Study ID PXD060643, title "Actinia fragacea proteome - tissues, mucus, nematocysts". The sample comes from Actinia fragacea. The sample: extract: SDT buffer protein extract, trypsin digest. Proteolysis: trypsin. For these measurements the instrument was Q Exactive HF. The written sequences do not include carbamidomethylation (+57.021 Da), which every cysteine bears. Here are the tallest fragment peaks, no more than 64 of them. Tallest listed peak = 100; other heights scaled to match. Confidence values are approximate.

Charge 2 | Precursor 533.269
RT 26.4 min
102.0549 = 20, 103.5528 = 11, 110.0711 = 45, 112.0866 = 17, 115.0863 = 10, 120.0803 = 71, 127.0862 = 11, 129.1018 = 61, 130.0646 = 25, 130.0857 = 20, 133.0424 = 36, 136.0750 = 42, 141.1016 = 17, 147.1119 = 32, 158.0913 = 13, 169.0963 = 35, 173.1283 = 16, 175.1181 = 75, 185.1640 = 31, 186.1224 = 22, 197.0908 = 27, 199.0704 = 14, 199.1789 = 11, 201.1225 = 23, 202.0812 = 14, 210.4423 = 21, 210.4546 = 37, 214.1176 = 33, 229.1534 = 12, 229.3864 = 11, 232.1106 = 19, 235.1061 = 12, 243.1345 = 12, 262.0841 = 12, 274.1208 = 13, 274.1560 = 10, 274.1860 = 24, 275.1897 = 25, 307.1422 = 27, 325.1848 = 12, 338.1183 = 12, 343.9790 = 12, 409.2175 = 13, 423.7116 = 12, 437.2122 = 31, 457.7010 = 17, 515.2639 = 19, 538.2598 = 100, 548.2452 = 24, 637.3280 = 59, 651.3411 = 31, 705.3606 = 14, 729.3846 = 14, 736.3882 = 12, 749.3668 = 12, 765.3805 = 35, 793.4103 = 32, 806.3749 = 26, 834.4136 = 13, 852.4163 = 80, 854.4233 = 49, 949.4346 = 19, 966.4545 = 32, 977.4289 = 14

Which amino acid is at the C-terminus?
Arginine, symbol R.

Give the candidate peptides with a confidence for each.
VNSNITFDR (0.99)

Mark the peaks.
* 112.0866 = imm R-NH3
* 120.0803 = imm F
* 158.0913 = y1-NH3
* 175.1181 = y1
* 186.1224 = a2
* 197.0908 = b2-NH3
* 214.1176 = b2
* 437.2122 = y3
* 538.2598 = y4
* 651.3411 = y5
* 765.3805 = y6
* 834.4136 = y7-H2O
* 852.4163 = y7
* 949.4346 = y8-NH3
* 966.4545 = y8

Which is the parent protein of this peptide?
RNA-binding protein Nova-1-like isoform X1 (LOC116301726, A0A6P8IIV0, Actinia tenebrosa), residues 130 to 138.

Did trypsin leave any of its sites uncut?
Missed sites: 0.

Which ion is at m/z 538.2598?
At m/z 538.2598 the ion is y4, which denotes the last 4 residues (TFDR), charge 1+.

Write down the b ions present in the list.
b2.